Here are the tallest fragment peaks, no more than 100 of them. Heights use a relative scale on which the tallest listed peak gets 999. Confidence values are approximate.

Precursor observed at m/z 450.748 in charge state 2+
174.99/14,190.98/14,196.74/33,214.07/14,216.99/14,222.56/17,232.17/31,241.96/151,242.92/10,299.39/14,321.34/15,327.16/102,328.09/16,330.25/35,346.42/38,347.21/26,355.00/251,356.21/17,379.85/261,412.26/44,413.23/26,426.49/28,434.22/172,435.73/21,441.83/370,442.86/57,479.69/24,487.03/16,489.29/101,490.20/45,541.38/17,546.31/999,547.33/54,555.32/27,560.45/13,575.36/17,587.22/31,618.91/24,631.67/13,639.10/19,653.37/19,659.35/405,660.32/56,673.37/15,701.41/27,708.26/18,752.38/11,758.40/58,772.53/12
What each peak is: y2 +GR at 232.17, y4 +E(me)N at 489.29, y5 +G at 546.31, y6 +L at 659.35, y6^2+ at 330.25, y7 +V at 758.40, y7^2+ at 379.85, b3 +AAV at 241.96, b5 +LG at 412.26, b6 +E(me) at 555.32, a4 at 327.16, parent-H2O^2+ at 441.83, y4 isotope at 490.20, y5 isotope at 547.33, y6 isotope at 660.32
Proposed sequence: AAVLGE(me)NGR (highly likely, 90%)
Theoretical neutral mass: 899.4825 Da; Share of listed intensity explained: 72%; Bonds covered: 6 of 8; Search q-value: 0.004; Protein: RNA-binding protein Raly (RALY, Q9UKM9); Position in protein: 70-78

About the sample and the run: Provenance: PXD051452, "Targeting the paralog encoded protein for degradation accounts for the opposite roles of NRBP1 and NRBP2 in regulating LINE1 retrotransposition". Sample species: Homo sapiens. CHAPS lysis, anti-NRBP1/2 or IgG immunoprecipitation on Protein G Dynabeads, 4–12% Bis-Tris gel, in-gel trypsin digestion; nanoLC C18 on LTQ Orbitrap XL (TOP5) or Orbitrap Elite (TOP25), data-dependent acquisition. The protease used was trypsin. Fragments were measured at unit resolution, so match them within 0.5 m/z.